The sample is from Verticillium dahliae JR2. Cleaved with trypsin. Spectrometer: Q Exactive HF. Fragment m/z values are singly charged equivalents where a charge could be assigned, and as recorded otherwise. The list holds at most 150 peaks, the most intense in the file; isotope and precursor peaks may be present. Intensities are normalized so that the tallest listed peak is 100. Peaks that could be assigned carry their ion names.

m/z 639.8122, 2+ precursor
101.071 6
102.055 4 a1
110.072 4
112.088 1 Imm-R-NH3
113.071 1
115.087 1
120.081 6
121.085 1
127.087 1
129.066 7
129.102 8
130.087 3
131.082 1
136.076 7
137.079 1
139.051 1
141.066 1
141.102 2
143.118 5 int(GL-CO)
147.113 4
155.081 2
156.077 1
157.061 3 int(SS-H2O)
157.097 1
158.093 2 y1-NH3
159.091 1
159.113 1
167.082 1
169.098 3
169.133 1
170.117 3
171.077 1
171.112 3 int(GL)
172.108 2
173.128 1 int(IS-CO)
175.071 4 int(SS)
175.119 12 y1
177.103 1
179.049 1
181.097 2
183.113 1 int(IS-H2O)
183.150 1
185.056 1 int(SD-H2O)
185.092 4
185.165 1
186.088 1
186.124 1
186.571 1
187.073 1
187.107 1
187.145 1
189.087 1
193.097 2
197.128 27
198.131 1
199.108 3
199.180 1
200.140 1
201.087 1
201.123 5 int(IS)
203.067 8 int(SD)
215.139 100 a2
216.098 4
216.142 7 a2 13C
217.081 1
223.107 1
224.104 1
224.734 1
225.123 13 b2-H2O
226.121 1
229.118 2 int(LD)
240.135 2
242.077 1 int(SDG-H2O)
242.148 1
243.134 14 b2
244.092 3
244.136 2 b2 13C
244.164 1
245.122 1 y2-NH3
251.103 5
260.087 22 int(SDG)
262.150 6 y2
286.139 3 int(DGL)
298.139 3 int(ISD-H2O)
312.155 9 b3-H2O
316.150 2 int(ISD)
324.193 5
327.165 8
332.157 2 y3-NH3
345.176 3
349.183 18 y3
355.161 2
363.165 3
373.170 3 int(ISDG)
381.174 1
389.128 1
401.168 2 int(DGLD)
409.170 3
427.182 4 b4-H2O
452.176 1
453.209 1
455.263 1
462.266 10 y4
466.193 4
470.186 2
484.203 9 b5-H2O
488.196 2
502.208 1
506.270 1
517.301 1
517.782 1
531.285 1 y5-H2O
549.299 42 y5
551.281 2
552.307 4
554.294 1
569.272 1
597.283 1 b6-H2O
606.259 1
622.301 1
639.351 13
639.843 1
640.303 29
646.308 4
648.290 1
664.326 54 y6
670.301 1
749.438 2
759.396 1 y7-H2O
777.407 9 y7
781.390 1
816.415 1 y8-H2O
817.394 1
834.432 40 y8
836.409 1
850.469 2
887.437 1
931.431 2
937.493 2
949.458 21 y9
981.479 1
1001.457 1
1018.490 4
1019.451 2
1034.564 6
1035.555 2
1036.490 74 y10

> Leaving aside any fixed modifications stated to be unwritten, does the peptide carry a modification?
No, nothing to report.

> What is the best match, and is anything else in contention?
EISDGLDSLSSR
Confidence: confident

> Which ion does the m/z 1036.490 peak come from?
It is y10 at m/z 1036.490: the last 10 residues (SDGLDSLSSR), charge 1+.

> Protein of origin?
2-oxoglutarate reductase (BJF96_g5875, A0A2J8F126), residues 451 to 462.